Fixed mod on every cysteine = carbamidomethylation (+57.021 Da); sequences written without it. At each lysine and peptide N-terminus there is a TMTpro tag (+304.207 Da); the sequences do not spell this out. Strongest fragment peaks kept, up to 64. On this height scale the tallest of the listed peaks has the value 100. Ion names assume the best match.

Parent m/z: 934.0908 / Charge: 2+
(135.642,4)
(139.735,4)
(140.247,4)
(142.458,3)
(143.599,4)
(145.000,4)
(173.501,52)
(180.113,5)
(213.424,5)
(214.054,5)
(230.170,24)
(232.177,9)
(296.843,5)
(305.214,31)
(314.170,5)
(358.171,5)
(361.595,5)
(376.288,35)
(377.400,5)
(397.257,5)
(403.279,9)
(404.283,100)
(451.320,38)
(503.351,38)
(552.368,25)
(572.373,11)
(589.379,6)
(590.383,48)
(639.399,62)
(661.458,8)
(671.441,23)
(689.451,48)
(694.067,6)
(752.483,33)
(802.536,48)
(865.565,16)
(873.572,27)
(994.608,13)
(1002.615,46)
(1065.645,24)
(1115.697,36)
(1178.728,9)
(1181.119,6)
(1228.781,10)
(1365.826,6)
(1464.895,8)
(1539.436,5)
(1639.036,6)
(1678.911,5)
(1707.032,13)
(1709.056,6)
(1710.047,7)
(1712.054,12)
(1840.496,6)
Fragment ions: 451.320 y1; 552.368 y2; 639.399 y3; 752.483 y4; 865.565 y5; 994.608 y6; 1065.645 y7; 1178.728 y8; 404.283 b1; 503.351 b2; 590.383 b3; 689.451 b4; 802.536 b5; 873.572 b6; 1002.615 b7; 1115.697 b8; 1228.781 b9; 572.373 b3-H2O; 671.441 b4-H2O; 376.288 a1; 661.458 a4; 314.170 IAE internal; 305.214 cleaved tag
Candidates, best first:
1. VVSVIAELLSTK | 99%
Theoretical neutral mass: 1866.1687 Da
Precursor error: -0.9 ppm
Intensity explained: 75%
Cleavages seen: 11 of 11
Protein match: Unconventional myosin-Id (Myo1d, Q63357)
Location: 296-307

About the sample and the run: Organism: Rattus norvegicus. Sample details: material: whole brain. Protease used: trypsin. Instrument used: Orbitrap Fusion. Fragmentation used: HCD.